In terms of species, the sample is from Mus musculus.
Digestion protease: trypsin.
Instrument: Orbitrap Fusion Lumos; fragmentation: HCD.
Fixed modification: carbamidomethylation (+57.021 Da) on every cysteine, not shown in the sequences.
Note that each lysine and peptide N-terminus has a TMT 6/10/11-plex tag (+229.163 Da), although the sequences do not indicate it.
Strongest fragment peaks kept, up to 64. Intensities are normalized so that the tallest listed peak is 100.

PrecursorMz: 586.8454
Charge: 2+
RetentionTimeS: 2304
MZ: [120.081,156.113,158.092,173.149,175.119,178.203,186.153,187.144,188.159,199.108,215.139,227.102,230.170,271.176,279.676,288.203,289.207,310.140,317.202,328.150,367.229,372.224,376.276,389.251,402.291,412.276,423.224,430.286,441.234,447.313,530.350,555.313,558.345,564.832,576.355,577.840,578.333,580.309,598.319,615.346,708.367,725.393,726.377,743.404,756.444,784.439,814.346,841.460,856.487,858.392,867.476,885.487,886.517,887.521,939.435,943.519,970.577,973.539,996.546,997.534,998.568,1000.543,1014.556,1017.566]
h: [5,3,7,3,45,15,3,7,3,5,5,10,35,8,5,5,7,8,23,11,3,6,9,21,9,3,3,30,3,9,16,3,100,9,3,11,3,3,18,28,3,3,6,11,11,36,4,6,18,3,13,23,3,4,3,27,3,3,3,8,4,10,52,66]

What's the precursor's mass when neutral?
1171.676 Da, obtained as 2 × (m/z − 1.00728).

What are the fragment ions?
{"175.119": "y1", "288.203": "y2", "389.251": "y3", "615.346": "y5", "743.404": "y6", "856.487": "y7", "317.202": "b1", "430.286": "b2", "558.345": "b3", "784.439": "b5", "885.487": "b6", "998.568": "b7", "158.092": "y1-17", "271.176": "y2-17", "372.224": "y3-17", "598.319": "y5-17", "725.393": "y6-18", "726.377": "y6-17", "412.276": "b2-18", "867.476": "b6-18", "289.207": "a1", "402.291": "a2", "530.350": "a3", "756.444": "a5", "970.577": "a7", "577.840": "p-18(2+)", "578.333": "p-17(2+)", "187.144": "internal-TL-28", "199.108": "internal-PE-28", "215.139": "internal-TL", "227.102": "internal-PE", "310.140": "internal-PET-18", "328.150": "internal-PET", "441.234": "internal-PETL", "230.170": "whole tag"}

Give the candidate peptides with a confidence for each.
SLQPETLR 99%